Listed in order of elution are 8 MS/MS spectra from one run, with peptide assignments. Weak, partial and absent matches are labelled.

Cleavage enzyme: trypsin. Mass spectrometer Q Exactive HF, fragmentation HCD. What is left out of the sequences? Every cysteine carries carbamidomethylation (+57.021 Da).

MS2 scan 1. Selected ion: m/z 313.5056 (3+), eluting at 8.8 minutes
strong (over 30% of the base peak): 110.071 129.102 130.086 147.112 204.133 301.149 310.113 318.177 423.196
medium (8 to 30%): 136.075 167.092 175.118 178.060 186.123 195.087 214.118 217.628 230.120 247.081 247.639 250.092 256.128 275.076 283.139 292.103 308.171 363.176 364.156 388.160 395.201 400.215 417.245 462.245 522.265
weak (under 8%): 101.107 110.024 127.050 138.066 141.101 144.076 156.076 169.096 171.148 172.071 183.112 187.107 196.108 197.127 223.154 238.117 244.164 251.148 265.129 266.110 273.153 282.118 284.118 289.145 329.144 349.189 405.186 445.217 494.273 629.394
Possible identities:
  DGHLVVNGK - 0.99
Molecular formula: C40H67N13O13
Matched intensity: 67%
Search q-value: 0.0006
Order taken from the database: D1-H3
Identified fragments: Imm-K at 101.11; Imm-H at 110.07; y1-H2O at 129.10; y1-NH3 at 130.09; internal NG-CO at 144.08; y1 at 147.11; internal GH-CO at 167.09; internal NG at 172.07; y2-H2O at 186.12; y2-NH3 at 187.11; internal GH at 195.09; y2 at 204.13; internal VN at 214.12; internal HL-CO at 223.15; internal HL at 251.15; a3 at 282.12; b3-H2O at 292.10; y3-NH3 at 301.15; internal GHL at 308.17; b3 at 310.11; y3 at 318.18; a4 at 395.20; y4-NH3 at 400.22; b4-H2O at 405.19; y4 at 417.25; b4 at 423.20; a5 at 494.27; b5 at 522.27; y6 at 629.39

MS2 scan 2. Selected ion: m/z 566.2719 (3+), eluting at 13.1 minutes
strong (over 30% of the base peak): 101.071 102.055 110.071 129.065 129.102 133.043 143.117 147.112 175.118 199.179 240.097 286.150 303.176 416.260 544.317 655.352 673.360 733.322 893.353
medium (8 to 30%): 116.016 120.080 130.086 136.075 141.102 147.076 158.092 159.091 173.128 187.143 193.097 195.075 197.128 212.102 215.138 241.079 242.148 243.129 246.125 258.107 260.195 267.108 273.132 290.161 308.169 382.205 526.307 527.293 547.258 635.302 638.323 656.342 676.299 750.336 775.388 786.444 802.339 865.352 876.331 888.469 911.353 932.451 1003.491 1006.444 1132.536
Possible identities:
  EQGIHEGCIEQIQR - 0.99
Molecular formula: C69H113N23O25S
Matched intensity: 58%
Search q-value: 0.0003
Order taken from the database: E1-Q2, G3-I4, G7-C8
Identified fragments: Imm-Q at 101.07; a1 at 102.06; Imm-H at 110.07; Imm-C(cam) at 133.04; y1-NH3 at 158.09; y1 at 175.12; b2-H2O at 240.10; b2-NH3 at 241.08; internal QI at 242.15; b2 at 258.11; internal HE at 267.11; y2-NH3 at 286.15; y2 at 303.18; internal GIH at 308.17; y3 at 416.26; y4-H2O at 526.31; y4-NH3 at 527.29; y4 at 544.32; b5-H2O at 547.26; y10²⁺ at 635.30; y5-H2O at 655.35; y5 at 673.36; b6-H2O at 676.30; b7-H2O at 733.32; y6 at 786.44; b8-H2O at 893.35; y8 at 1003.49; b9-H2O at 1006.44; y9 at 1132.54

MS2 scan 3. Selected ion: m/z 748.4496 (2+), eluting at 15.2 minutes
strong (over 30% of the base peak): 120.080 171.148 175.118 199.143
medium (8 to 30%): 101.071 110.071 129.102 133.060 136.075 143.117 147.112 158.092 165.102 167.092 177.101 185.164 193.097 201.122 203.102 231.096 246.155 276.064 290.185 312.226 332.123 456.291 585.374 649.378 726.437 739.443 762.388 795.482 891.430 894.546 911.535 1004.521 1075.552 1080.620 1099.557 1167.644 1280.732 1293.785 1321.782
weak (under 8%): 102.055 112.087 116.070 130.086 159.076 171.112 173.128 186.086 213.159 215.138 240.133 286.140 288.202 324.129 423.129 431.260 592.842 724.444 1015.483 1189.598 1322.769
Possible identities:
  VVLSGEVARPVTLR - 0.90
Molecular formula: C66H118N20O19
Matched intensity: 55%
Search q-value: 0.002
Order taken from the database: S4-E6, V7-R9, P10-T12
Identified fragments: Imm-E at 102.06; Imm-R-NH3 at 112.09; internal VA-CO at 143.12; y1-NH3 at 158.09; internal VA at 171.11; a2 at 171.15; internal LS-CO at 173.13; y1 at 175.12; internal VL-CO at 185.16; b2 at 199.14; internal LS at 201.12; internal VL at 213.16; internal TL at 215.14; internal GEV at 286.14; y2 at 288.20; b3 at 312.23; y8²⁺ at 456.29; y5 at 585.37; y11²⁺ at 592.84; y12²⁺ at 649.38; y6-NH3 at 724.44; parent-H2O²⁺ at 739.44; y7-NH3 at 795.48; y8-NH3 at 894.55; b9 at 911.54; y10-NH3 at 1080.62; y11-NH3 at 1167.64; y12-NH3 at 1280.73; a13 at 1293.79; b13 at 1321.78

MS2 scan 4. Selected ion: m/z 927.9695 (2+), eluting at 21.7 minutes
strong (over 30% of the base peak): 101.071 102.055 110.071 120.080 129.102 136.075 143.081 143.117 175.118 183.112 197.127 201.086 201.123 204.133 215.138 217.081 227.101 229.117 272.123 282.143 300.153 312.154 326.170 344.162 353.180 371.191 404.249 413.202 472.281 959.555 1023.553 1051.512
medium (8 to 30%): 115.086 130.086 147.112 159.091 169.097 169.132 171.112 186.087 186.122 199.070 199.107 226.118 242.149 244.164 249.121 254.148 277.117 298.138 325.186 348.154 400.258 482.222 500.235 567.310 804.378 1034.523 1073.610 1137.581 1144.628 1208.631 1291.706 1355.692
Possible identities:
  EVAAEFANPVM(+15.99)LYSIGK - 0.99
Molecular formula: C84H131N19O26S
Matched intensity: 68%
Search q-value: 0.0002
Order taken from the database: E1-V2, P9-L12, S14-I15
Identified fragments: a1 at 102.06; internal AA-CO at 115.09; Imm-F at 120.08; y1-H2O at 129.10; y1-NH3 at 130.09; Imm-Y at 136.08; internal AA at 143.08; internal VA-CO at 143.12; y1 at 147.11; internal PV-CO at 169.13; internal VA at 171.11; internal AN at 186.09; y2-H2O at 186.12; internal PV at 197.13; internal AE at 201.09; a2 at 201.12; y2 at 204.13; b2 at 229.12; internal VAA at 242.15; internal EF-CO at 249.12; internal AAE at 272.12; internal EF at 277.12; b3-H2O at 282.14; b3 at 300.15; internal PVM(+15.99) at 344.16; internal AEF at 348.15; b4-H2O at 353.18; b4 at 371.19; y4 at 404.25; b5-H2O at 482.22; b5 at 500.24; y5 at 567.31; y9-CH4SO at 959.56; y9 at 1023.55; y10 at 1137.58; y11-CH4SO at 1144.63; y11 at 1208.63; y12-CH4SO at 1291.71; y12 at 1355.69

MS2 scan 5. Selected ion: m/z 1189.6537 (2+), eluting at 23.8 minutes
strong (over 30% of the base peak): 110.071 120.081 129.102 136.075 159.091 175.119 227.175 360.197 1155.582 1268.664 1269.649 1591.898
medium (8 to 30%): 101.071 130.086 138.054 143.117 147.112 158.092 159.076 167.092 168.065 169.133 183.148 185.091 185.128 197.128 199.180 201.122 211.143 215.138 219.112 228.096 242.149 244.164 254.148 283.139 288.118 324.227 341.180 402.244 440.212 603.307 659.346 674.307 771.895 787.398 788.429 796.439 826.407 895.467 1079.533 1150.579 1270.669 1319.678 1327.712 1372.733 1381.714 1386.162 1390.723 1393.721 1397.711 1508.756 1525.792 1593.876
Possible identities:
  LLLSEACPLILPYHVALDNAR - 0.90
Molecular formula: C108H176N28O30S
Matched intensity: 36%
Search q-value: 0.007
Order taken from the database: L3-C7, P8-I10, P12-Y13, H14-V15, A16-D18, N19-A20
Identified fragments: Imm-H at 110.07; Imm-Y at 136.08; y1-NH3 at 158.09; y1 at 175.12; a2 at 199.18; b2 at 227.18; internal SEA at 288.12; internal PLI at 324.23; y3 at 360.20; y6 at 659.35; b7 at 787.40; y14²⁺ at 796.44; y8 at 895.47; y10 at 1155.58; y11 at 1268.66; y14 at 1591.90

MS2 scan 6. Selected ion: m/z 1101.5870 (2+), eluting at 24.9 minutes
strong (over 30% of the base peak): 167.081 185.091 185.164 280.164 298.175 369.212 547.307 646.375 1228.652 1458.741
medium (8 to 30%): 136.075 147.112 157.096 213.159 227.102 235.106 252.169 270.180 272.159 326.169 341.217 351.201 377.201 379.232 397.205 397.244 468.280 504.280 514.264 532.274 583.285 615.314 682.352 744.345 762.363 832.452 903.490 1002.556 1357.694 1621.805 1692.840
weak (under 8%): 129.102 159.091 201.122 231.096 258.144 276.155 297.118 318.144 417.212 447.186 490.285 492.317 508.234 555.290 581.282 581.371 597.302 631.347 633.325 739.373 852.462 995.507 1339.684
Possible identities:
  VIPSIAYTEPEVAWVGLTEK - 0.99
Molecular formula: C103H160N22O31
Matched intensity: 84%
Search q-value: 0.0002
Order taken from the database: V1-I2, P3-S4, P10-E11
Identified fragments: y1-H2O at 129.10; Imm-Y at 136.08; y1 at 147.11; internal VG at 157.10; Imm-W at 159.09; internal PS-H2O at 167.08; internal PS at 185.09; a2 at 185.16; internal SI at 201.12; b2 at 213.16; internal EP at 227.10; internal TE at 231.10; internal AY at 235.11; y2-H2O at 258.14; internal VGL at 270.18; internal SIA at 272.16; y2 at 276.16; internal IPS-H2O at 280.16; internal IPS at 298.18; internal PEV at 326.17; internal PSIA at 369.21; y3 at 377.20; b4-H2O at 379.23; internal PEVA at 397.21; b4 at 397.24; y4 at 490.29; b5-H2O at 492.32; internal PSIAY at 532.27; y5 at 547.31; internal PEVAW at 583.29; internal PSIAYT at 633.33; y6 at 646.38; internal PEVAWV at 682.35; y7 at 832.45; y8 at 903.49; y18²⁺ at 995.51; y9 at 1002.56; y11 at 1228.65; y12-H2O at 1339.68; y12 at 1357.69; y13 at 1458.74; y14 at 1621.81; y15 at 1692.84

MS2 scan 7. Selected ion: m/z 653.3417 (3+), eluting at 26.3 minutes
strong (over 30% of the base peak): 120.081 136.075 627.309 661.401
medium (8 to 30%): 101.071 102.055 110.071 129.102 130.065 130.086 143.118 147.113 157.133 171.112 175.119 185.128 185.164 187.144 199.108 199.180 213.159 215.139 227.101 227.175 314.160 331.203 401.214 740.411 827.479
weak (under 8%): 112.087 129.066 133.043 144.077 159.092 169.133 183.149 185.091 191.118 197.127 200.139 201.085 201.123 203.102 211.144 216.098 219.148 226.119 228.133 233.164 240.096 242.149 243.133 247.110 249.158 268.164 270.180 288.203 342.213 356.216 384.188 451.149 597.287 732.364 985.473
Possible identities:
  VFIM(+15.99)DQAESFLPLYLR - 0.55
  IIELAEALDSYIPEPER - 0.20
More than one peptide fits the precursor and some of the fragments.
Identified fragments, taking the likeliest candidate: Imm-Q at 101.07; Imm-E at 102.06; Imm-R-NH3 at 112.09; Imm-F at 120.08; Imm-Y at 136.08; y1 at 175.12; a2 at 219.15; y2 at 288.20; y5²⁺ at 331.20; b3-H2O at 342.21; y5 at 661.40

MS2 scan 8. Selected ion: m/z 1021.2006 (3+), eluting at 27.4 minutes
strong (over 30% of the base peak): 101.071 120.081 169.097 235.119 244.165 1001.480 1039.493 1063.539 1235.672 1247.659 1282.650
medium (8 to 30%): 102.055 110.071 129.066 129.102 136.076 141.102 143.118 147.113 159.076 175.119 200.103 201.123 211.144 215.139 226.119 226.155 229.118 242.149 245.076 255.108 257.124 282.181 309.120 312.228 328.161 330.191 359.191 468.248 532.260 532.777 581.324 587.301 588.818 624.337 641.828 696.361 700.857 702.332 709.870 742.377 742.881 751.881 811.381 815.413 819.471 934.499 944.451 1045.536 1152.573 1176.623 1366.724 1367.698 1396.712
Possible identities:
  HPLAISSLDELANGTFLPAIGEIDDLDPK - 0.90
Molecular formula: C137H217N33O46
Matched intensity: 67%
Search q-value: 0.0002
Order taken from the database: H1-P2, L3-L8, N13-G14, T15-L17, P18-I20, D25-L26
Identified fragments: Imm-E at 102.06; Imm-H at 110.07; Imm-F at 120.08; y1-H2O at 129.10; internal PA-CO at 141.10; y1 at 147.11; internal GT at 159.08; internal PA at 169.10; internal IS at 201.12; internal PL at 211.14; y2-H2O at 226.16; internal LD at 229.12; b2 at 235.12; internal AIG at 242.15; y2 at 244.17; internal DE at 245.08; internal PLA at 282.18; b3-H2O at 330.19; y3 at 359.19; internal PAIGE at 468.25; internal PAIGEI at 581.32; y5 at 587.30; b11²⁺ at 588.82; b12²⁺ at 624.34; y12²⁺ at 641.83; b14-H2O²⁺ at 700.86; y6 at 702.33; b14²⁺ at 709.87; b15-NH3²⁺ at 751.88; y7 at 815.41; b8 at 819.47; b9 at 934.50; y8 at 944.45; y9 at 1001.48; b10-H2O at 1045.54; b10 at 1063.54; b11 at 1176.62; b12 at 1247.66; y12 at 1282.65